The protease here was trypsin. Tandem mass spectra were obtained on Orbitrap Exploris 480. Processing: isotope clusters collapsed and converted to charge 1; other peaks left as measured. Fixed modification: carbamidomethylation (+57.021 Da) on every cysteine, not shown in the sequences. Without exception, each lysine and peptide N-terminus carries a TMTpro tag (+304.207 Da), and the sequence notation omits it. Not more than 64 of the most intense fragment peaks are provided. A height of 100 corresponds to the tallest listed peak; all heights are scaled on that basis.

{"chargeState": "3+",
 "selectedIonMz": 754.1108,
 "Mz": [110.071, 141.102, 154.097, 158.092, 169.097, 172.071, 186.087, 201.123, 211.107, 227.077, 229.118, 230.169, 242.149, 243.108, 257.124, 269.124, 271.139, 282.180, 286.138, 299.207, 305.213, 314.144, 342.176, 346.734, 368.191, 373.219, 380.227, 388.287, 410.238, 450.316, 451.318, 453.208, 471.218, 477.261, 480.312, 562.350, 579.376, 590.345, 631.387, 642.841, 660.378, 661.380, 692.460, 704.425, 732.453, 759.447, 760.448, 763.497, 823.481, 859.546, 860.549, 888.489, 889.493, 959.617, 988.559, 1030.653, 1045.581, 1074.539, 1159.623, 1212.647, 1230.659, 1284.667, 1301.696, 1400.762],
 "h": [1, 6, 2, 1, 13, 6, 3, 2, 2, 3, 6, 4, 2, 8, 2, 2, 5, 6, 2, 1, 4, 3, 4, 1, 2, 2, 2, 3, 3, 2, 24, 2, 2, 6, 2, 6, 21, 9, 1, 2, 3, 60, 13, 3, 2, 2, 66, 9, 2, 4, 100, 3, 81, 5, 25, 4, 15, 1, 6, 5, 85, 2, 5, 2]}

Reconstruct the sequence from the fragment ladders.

Taking the precursor at m/z 754.1108 with its charge of 3+, we get a neutral mass of 2259.311 Da.

Here is the y series, read from the C-terminus and starting from water plus a proton (19.018):
y1 451.318: +432.300 = K(+304.21)
y2 579.376: +128.058 = Q
y3 692.460: +113.084 = L/I
y4 763.497: +71.037 = A
y5 860.549: +97.052 = P
y6 959.617: +99.068 = V
y7 1030.653: +71.036 = A
From the final y ion to the full peptide (MH+): 1229.66 = an open gap

b ladder from the N-terminus, baseline proton = 1.007:
b2 477.261: +476.254 = possibly D + G, after taking off the terminal +304.21
b3 590.345: +113.084 = L/I
b4 661.380: +71.035 = A
b5 760.448: +99.068 = V
b6 889.493: +129.045 = E
b7 988.559: +99.066 = V
b8 1045.581: +57.022 = G
b9 1159.623: +114.042 = N
b10 1230.659: +71.036 = A
b11 1301.696: +71.037 = A
b12 1400.762: +99.066 = V

Together the steps give [476.254]LAVEVGNAAVPALQK, with each open stretch written as its mass. I and L are not distinguished.

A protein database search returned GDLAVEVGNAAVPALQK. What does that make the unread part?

[TMTpro]-GD accounts for the 476.254 gap (calc. 476.256).
Calculated mass 2259.308 Da; observed 2259.311 Da.

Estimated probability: 0.99
Fragment annotation: [(141.102, "internal-PA-CO"), (158.092, "internal-NA-CO"), (169.097, "internal-PA"), (172.071, "internal-GN"), (186.087, "internal-NA"), (201.123, "internal-DL-CO"), (229.118, "internal-DL"), (242.149, "internal-LQ"), (243.108, "internal-GNA"), (257.124, "internal-NAA"), (271.139, "internal-VGN"), (282.180, "internal-PAL"), (286.138, "internal-EVG"), (305.213, "intact tag"), (314.144, "internal-GNAA"), (342.176, "internal-VGNA"), (346.734, "y3^2+"), (410.238, "internal-PALQ"), (451.318, "y1"), (477.261, "b2"), (480.312, "y6^2+"), (562.350, "a3"), (579.376, "y2"), (590.345, "b3"), (661.380, "b4"), (692.460, "y3"), (732.453, "a5"), (760.448, "b5"), (763.497, "y4"), (860.549, "y5"), (889.493, "b6"), (959.617, "y6"), (988.559, "b7"), (1030.653, "y7"), (1045.581, "b8"), (1159.623, "b9"), (1212.647, "b10-H2O"), (1230.659, "b10"), (1284.667, "b11-NH3"), (1301.696, "b11"), (1400.762, "b12")]